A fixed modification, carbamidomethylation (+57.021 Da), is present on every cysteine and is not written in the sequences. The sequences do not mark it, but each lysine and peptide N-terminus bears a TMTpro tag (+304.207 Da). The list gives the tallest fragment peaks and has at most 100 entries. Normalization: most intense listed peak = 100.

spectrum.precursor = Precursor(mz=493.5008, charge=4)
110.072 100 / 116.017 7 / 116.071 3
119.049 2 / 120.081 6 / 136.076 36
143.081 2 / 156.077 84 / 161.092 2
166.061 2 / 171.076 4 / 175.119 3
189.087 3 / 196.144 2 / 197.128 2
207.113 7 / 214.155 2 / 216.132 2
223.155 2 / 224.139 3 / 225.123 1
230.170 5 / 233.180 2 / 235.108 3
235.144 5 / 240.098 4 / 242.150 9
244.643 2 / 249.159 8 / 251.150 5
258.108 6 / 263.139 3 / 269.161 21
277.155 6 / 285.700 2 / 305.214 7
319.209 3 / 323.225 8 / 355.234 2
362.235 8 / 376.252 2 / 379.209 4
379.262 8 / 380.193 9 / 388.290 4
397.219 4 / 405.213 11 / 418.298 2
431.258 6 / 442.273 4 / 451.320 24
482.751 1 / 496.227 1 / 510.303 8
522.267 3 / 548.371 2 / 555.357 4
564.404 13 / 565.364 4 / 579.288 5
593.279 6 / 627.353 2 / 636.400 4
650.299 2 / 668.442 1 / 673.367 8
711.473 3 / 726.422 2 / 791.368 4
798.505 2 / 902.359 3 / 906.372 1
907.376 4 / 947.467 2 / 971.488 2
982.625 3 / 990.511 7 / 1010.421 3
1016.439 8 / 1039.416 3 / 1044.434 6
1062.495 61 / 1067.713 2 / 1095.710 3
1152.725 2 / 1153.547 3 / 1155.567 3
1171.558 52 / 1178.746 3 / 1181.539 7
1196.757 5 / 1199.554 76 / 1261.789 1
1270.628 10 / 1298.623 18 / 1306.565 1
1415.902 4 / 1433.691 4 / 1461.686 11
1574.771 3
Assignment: GCGPDRDHVYLQLH [near certain, 99%]
Modifications: only the fixed ones
Formula: C79[13C]7H132N24[15N]2O25S
Calculated mass: 1969.9753 Da
Intensity explained: 70%
Organism: Python bivittatus
Measured neutral mass: 1969.974 Da
Order taken from the database: P4-D5
Peak assignments: 110.072 -> H immonium; 136.076 -> Y immonium; 156.077 -> y1; 214.155 -> int(LQ-CO); 235.144 -> int(VY-CO); 242.150 -> int(LQ); 249.159 -> int(YL-CO); 251.150 -> y2-H2O; 263.139 -> int(VY); 269.161 -> y2; 277.155 -> int(YL); 305.214 -> tag ion; 355.234 -> int(LQL); 362.235 -> b1; 379.209 -> y3-H2O; 380.193 -> y3-NH3; 397.219 -> y3; 405.213 -> int(YLQ); 510.303 -> y4; 522.267 -> b2; 579.288 -> b3; 673.367 -> y5; 791.368 -> b5; 947.467 -> b6; 1062.495 -> b7; 1171.558 -> a8; 1181.539 -> b8-H2O; 1199.554 -> b8; 1270.628 -> a9; 1298.623 -> b9; 1433.691 -> a10; 1461.686 -> b10; 1574.771 -> b11

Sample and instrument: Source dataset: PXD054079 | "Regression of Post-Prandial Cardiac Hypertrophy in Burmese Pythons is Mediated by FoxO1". Species of origin: Python bivittatus. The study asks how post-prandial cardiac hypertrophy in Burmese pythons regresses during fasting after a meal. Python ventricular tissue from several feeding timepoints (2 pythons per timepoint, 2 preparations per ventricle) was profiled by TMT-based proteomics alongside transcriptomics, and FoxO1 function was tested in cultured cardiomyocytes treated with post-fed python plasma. Sample details: material: heart ventricle tissue; mixed: pooled feeding timepoints (TMT multiplex). The protein sample was treated with trypsin for digestion. Mass spectrometer used: Q Exactive HF-X. Peaks come from MaxQuant's processed lists, in which most multiply charged fragments are given as 1+.